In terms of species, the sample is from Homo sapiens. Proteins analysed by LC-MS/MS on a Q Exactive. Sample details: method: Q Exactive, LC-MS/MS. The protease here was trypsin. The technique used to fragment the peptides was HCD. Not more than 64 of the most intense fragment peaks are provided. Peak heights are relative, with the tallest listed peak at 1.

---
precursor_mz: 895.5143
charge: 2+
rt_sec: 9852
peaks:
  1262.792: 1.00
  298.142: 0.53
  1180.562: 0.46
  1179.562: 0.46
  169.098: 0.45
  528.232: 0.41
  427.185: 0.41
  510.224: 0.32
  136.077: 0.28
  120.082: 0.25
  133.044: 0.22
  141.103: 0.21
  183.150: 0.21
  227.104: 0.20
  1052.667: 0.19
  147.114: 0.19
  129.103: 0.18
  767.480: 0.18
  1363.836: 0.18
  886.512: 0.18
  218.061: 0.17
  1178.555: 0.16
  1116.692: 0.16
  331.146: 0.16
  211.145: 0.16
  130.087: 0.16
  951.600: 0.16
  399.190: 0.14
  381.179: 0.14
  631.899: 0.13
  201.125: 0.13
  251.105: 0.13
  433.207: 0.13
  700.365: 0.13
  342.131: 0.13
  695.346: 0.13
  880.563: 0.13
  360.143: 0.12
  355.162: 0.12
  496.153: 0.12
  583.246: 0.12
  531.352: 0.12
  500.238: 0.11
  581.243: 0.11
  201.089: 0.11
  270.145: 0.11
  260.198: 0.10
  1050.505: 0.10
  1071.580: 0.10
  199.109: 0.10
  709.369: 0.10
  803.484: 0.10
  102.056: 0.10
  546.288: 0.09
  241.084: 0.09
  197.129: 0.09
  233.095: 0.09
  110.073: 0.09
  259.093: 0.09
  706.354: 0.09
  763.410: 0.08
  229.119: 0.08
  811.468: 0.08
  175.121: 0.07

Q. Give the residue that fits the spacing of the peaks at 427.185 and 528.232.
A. The step is 101.047; threonine (T) has residue mass 101.048 and matches it.

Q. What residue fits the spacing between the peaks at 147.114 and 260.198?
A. A residue mass of 113.084, that of leucine or isoleucine (L/I), matches the observed gap of 113.084.

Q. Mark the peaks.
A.
| m/z | ion |
|---|---|
| 147.114 | y1 +K |
| 260.198 | y2 +I |
| 531.352 | y5 +ASL |
| 767.480 | y7 +HV |
| 880.563 | y8 +L |
| 951.600 | y9 +A |
| 1262.792 | y12 +PLT |
| 631.899 | y12 2+ |
| 1363.836 | y13 +T |
| 811.468 | y15 2+ +EQ(deam) |
| 169.098 | b2 +PA |
| 298.142 | b3 +E |
| 427.185 | b4 +Q(deam) |
| 528.232 | b5 +T |
| 709.369 | b14 2+ |
| 129.103 | y1-H2O |
| 130.087 | y1-NH3 |
| 510.224 | b5-H2O |
| 700.365 | b14-H2O 2+ |
| 141.103 | a2 |
| 270.145 | a3 |
| 399.190 | a4 |
| 500.238 | a5 |
| 886.512 | parent-H2O 2+ |
| 183.150 | internal PL-CO |
| 199.109 | internal TP |
| 201.089 | internal AE |
| 201.125 | internal SL |
| 211.145 | internal PL |
| 241.084 | internal EQ(deam)-H2O |
| 259.093 | internal EQ(deam) |
| 342.131 | internal EQ(deam)T-H2O |
| 360.143 | internal EQ(deam)T |
| 102.056 | Imm-E |
| 110.073 | Imm-H |

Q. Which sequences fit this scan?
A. {"PAEQ(deam)TPLTALHVASLIK": "very strong"}

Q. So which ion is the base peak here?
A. Peak at m/z 1262.792, assigned y12: the last 12 residues (PLTALHVASLIK), charge 1+.

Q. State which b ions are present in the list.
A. b2, b3, b4, b5 and b14.

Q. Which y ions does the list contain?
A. y1, y2, y5, y7, y8, y9, y12, y13 and y15.

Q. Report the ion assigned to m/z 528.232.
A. Peak at m/z 528.232, assigned b5: the first 5 residues (PAEQT), charge 1+.